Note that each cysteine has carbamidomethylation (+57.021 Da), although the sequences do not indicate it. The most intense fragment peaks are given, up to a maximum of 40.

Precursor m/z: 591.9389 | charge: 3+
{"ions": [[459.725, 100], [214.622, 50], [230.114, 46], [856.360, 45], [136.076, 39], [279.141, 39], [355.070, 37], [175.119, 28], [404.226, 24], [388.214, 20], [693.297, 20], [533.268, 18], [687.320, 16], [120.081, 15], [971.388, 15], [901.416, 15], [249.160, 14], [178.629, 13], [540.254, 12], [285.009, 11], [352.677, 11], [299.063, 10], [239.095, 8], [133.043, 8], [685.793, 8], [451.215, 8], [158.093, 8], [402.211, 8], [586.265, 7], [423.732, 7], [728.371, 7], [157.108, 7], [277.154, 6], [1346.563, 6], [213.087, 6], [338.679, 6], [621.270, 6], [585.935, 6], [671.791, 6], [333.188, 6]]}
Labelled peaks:
  175.119 y1
  333.188 y3
  404.226 y4
  533.268 y5
  693.297 y6
  856.360 y7
  971.388 y8
  1346.563 y11
  157.108 b2++
  214.622 b3++
  279.141 b4++
  352.677 b5++
  402.211 b6++
  459.725 b7++
  621.270 b9++
  685.793 b10++
  158.093 y1-NH3
  540.254 b4-NH3
  687.320 b5-NH3
  901.416 b7-NH3
  451.215 b7-NH3++
  585.935 precursor-H2O+++
  586.265 precursor-NH3+++
  230.114 internal ASA
  120.081 imm. F
  133.043 imm. C(cam)
  136.076 imm. Y
Peptide: RRDEFVDYCEASAR (confidence 0.99)
Calculated monoisotopic mass: 1772.7900 Da | Cleavages seen: 11 of 13 | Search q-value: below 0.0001 | Protein match: Uncharacterized protein (CHLRE_12g498200v5, A8JGK2) | Protein positions: 131-144 | Organism: Chlamydomonas reinhardtii | Residues the ladder does not order: S12-A13

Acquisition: Sample species: Chlamydomonas reinhardtii. The protease used was trypsin. Tandem mass spectra were obtained on Q Exactive HF by means of HCD fragmentation.